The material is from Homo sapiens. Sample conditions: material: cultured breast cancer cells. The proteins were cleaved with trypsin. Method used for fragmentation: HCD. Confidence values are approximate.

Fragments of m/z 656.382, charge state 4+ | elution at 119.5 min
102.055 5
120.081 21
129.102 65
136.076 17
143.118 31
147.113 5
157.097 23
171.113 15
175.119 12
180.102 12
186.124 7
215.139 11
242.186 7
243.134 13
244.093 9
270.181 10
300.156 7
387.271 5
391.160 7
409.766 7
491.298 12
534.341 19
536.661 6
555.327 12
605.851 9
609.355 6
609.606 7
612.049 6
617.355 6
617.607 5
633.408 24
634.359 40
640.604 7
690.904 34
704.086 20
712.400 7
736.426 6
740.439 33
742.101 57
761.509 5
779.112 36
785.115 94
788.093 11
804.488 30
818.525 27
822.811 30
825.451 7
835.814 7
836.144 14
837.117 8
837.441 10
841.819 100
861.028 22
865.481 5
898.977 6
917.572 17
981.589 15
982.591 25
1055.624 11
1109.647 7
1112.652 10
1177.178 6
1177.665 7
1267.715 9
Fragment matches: 175.12 [y1 +R] | 387.27 [y3 +LV] | 534.34 [y4 +F] | 633.41 [y5 +V] | 761.51 [y6 +K] | 818.53 [y7 +G] | 409.77 [y7²⁺] | 981.59 [y8 +Y] | 491.30 [y8²⁺] | 1109.65 [y10 +GA] | 555.33 [y10²⁺] | 605.85 [y11²⁺ +T] | 1267.72 [y12 +G] | 634.36 [y12²⁺] | 690.90 [y13²⁺ +L] | 740.44 [y14²⁺ +V] | 804.49 [y15²⁺ +K] | 536.66 [y15³⁺] | 861.03 [y16²⁺ +L] | 917.57 [y17²⁺ +L] | 612.05 [y17³⁺] | 1055.62 [y19²⁺ +FE] | 704.09 [y19³⁺] | 1112.65 [y20²⁺ +N] | 742.10 [y20³⁺] | 1177.18 [y21²⁺ +E] | 785.12 [y21³⁺] | 822.81 [y22³⁺ +I] | 617.36 [y22⁴⁺] | 841.82 [y23³⁺ +G] | 157.10 [b2 +VG] | 270.18 [b3 +I] | 129.10 [a2] | 242.19 [a3] | 143.12 [internal GI-CO] | 171.11 [internal GI] | 186.12 [internal GK] | 215.14 [internal IE-CO] | 243.13 [internal IE] | 244.09 [internal EN] | 300.16 [internal GIE] | 391.16 [internal ENF] | 102.06 [imm E] | 120.08 [imm F] | 136.08 [imm Y] | 617.61 [y22⁴⁺+i]
Putative peptide: VGIENFELLKVLGTGAYGKVFLVR
Confidence: firm
Modified residues: none | Formula: C124H200N30O32 | Share of listed intensity explained: 83% | Protein match: Ribosomal protein S6 kinase alpha-5 (RPS6KA5, O75582) | Neutral mass: 2621.499 Da | Stretches of unproven order: F6-E7, G15-A16, L22-V23